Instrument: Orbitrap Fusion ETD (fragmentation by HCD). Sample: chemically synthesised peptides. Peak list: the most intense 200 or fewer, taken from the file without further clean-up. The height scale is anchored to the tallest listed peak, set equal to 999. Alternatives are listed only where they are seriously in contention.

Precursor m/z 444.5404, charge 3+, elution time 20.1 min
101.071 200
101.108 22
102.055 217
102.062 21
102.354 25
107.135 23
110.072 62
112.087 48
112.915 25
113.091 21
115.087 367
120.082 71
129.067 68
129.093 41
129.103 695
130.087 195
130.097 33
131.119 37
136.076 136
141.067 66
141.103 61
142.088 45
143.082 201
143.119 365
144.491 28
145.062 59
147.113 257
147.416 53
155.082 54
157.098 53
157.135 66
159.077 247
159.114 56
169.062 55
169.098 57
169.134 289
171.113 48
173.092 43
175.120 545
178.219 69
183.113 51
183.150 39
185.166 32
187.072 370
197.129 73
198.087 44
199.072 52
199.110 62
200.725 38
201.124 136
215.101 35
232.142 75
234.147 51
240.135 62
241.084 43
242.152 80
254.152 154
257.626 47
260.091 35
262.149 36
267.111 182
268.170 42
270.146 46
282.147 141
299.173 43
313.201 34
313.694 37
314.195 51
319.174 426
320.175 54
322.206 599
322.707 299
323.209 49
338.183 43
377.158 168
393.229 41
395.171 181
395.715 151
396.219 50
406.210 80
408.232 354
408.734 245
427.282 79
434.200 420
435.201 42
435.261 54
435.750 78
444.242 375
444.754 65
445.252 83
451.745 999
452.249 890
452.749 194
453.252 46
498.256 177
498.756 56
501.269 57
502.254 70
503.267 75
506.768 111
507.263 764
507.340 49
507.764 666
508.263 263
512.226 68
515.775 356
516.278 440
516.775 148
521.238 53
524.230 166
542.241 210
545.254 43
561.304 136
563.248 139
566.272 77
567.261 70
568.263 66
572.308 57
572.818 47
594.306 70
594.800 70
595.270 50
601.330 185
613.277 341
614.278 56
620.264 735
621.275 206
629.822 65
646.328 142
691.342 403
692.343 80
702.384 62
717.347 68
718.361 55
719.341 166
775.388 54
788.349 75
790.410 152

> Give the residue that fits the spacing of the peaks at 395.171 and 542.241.
The two peaks differ by 147.070; this matches phenylalanine (F), residue mass 147.068.

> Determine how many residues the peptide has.
12 amino acid residues.

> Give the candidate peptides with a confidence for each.
EHQFAVGEDSGR (high, 99%)

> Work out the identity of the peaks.
620.264 is y6, 175.120 is y1, 319.174 is y3, 434.200 is y4, 613.277 is b5, 102.055 is a1, 542.241 is b4, 621.275 is y6 M+1, 101.071 is imm Q, 267.111 is b2, 395.171 is b3, 377.158 is b3-H2O, 719.341 is y7, 524.230 is b4-H2O, 563.248 is y5, 232.142 is y2, 120.082 is imm F, 110.072 is imm H, 614.278 is b5 M+1, 320.175 is y3 M+1, 595.270 is b5-H2O, 112.087 is imm R-NH3, 198.087 is b3++, 435.201 is y4 M+1, 260.091 is internal-DSG

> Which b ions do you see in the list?
b2, b3, b4 and b5.

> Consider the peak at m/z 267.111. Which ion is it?
m/z 267.111 represents b2, namely the first 2 residues (EH), charge 1+.

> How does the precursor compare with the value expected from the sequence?
m/z calculated: 444.5373. Resulting error: +6.9 ppm.

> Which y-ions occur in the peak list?
y1, y2, y3, y4, y5, y6 and y7.